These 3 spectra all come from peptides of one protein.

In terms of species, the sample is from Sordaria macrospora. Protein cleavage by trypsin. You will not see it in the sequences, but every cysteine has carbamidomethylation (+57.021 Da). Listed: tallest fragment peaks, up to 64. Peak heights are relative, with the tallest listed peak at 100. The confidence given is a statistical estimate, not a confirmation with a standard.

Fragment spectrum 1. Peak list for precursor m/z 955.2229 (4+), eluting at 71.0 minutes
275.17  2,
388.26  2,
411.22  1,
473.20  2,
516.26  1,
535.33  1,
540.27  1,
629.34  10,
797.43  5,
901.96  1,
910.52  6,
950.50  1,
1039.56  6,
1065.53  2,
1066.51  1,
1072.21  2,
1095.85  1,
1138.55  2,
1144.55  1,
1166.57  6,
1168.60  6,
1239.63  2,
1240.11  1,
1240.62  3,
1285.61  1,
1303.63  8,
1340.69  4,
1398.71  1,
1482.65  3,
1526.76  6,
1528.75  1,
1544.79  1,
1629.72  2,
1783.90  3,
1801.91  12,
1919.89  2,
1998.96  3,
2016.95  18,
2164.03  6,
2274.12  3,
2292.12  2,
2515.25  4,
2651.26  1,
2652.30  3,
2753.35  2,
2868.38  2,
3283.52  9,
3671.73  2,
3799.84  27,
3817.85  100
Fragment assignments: 275.17 (y2); 388.26 (y3); 535.33 (y4); 411.22 (y7^2); 950.50 (y8); 1065.53 (y9); 1166.57 (y10); 1303.63 (y11); 1544.79 (y13); 1919.89 (y16); 2016.95 (y17); 2164.03 (y18); 2292.12 (y19); 516.26 (b4); 629.34 (b5); 797.43 (b7); 910.52 (b8); 1039.56 (b9); 1168.60 (b10); 1239.63 (b11); 1340.69 (b12); 1526.76 (b14); 1801.91 (b16); 2274.12 (b20); 2515.25 (b22); 2652.30 (b23); 2753.35 (b24); 2868.38 (b25); 3283.52 (b29); 3671.73 (b32); 1285.61 (y11-H2O); 1398.71 (y12-H2O); 1998.96 (y17-H2O); 1783.90 (b16-H2O); 3817.85 (prec); 473.20 (int PPYD); 540.27 (int PALEE)
Candidates:
- RVEMIPALEEATGEKFPPYDQLHTDETNAFLQK (near certain, 99%)

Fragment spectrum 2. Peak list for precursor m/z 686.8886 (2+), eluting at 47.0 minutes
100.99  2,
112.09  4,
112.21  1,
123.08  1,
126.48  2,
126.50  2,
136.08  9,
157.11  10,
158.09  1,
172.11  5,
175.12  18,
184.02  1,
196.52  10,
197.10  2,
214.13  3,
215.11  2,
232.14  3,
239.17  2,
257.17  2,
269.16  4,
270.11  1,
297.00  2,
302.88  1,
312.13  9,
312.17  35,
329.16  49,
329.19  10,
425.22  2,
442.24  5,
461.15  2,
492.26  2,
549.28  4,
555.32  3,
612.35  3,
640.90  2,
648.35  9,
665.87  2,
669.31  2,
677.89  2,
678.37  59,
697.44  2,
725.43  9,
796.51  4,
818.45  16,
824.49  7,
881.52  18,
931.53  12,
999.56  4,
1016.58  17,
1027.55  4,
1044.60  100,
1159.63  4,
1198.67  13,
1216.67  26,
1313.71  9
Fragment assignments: 175.12 (y1); 232.14 (y2); 329.19 (y3); 492.26 (y4); 549.28 (y5); 648.35 (y6); 818.45 (y8); 931.53 (y9); 1159.63 (y11); 1216.67 (y12); 214.13 (b2); 329.16 (b3); 442.24 (b4); 555.32 (b5); 612.35 (b6); 725.43 (b7); 824.49 (b8); 881.52 (b9); 1044.60 (b10); 1198.67 (b12); 157.11 (y1-H2O); 158.09 (y1-NH3); 215.11 (y2-NH3); 312.17 (y3-NH3); 197.10 (b2-NH3); 312.13 (b3-NH3); 425.22 (b4-NH3); 1027.55 (b10-NH3); 796.51 (a8); 1016.58 (a10); 677.89 (prec-H2O^2); 678.37 (prec-NH3^2); 112.09 (imm R-NH3); 136.08 (imm Y)
Candidates:
- RGDIIGIVGYPGR (near certain, 99%)

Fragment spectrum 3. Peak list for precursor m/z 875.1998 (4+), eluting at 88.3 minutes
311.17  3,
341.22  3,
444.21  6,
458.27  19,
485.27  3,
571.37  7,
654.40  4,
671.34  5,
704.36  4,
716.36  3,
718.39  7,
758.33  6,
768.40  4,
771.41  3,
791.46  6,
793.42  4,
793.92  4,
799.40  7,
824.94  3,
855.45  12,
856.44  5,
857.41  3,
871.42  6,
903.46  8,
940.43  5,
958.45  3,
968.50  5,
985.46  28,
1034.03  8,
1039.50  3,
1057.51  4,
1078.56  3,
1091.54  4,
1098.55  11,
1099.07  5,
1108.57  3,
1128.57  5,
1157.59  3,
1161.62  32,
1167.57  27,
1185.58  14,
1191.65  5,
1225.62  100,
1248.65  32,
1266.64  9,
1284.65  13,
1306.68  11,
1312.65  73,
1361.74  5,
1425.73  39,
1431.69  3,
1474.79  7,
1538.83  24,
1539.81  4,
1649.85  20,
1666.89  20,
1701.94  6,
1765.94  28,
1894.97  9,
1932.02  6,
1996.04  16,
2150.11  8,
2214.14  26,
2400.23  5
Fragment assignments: 458.27 (y4); 571.37 (y5); 718.39 (y6); 855.45 (y7); 1128.57 (y9); 1225.62 (y10); 1312.65 (y11); 1425.73 (y12); 1538.83 (y13); 1666.89 (y14); 1765.94 (y15); 1894.97 (y16); 1996.04 (y17); 1034.03 (y18^2); 2214.14 (y19); 2400.23 (y21); 485.27 (b4); 671.34 (b6); 799.40 (b7); 985.46 (b9); 1098.55 (b10); 1185.58 (b11); 1284.65 (b12); 1431.69 (b13); 716.36 (b13^2); 1108.57 (b30^3); 791.46 (y7-CH4SO); 1161.62 (y10-CH4SO); 1361.74 (y12-CH4SO); 704.36 (y12-H2O^2); 1649.85 (y14-NH3); 824.94 (y14-H2O^2); 1701.94 (y15-CH4SO); 1099.07 (y19-NH3^2); 1248.65 (y22-NH3^2); 1167.57 (b11-H2O); 1266.64 (b12-H2O); 341.22 (int VQL); 444.21 (int KEGE)
Candidates:
- NLKEGEQGELSVFATEVQLLSPCLHM(+15.99)LPSVR (near certain, 99%)

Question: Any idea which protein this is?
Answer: lysine--tRNA ligase (SMACR_01083, A0A8S8ZWU0).

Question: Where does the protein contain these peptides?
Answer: RGDIIGIVGYPGR (188-200), NLKEGEQGELSVFATEVQLLSPCLHMLPSVR (205-235), RVEMIPALEEATGEKFPPYDQLHTDETNAFLQK (409-441).

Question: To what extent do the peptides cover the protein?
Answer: 77 of 618 residues (12%).